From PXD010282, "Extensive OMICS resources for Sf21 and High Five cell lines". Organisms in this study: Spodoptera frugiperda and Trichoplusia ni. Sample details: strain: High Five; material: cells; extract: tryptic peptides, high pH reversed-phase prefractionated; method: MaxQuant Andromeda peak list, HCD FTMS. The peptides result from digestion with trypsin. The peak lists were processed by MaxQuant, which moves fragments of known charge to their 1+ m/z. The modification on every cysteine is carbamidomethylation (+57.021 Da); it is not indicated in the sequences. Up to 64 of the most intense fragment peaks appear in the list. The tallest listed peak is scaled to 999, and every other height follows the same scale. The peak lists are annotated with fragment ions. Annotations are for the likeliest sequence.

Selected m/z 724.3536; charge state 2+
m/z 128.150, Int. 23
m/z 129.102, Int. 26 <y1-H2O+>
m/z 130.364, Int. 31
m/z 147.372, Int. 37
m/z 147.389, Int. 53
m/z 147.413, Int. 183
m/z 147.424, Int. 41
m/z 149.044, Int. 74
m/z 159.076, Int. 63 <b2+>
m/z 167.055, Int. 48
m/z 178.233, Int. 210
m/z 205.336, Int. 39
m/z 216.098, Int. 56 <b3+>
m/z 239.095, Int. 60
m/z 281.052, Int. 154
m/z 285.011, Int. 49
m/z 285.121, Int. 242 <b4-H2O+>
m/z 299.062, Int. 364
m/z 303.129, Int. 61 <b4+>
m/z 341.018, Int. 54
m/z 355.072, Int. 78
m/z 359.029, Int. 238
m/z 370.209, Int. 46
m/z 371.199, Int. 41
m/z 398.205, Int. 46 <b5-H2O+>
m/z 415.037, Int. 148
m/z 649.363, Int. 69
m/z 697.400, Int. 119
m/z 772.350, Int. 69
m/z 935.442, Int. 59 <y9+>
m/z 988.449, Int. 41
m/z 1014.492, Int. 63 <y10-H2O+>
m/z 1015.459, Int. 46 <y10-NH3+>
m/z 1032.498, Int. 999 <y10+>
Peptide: SAGSIPGVNSTTDNK (confidence 0.90)
Formula: C58H98N18O25
Monoisotopic mass: 1446.6951 Da
Matched intensity: 42%
Bonds covered: 5 of 14
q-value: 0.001
Observed mass: 1446.693 Da
Residues the ladder does not order: S1-A2, G7-K15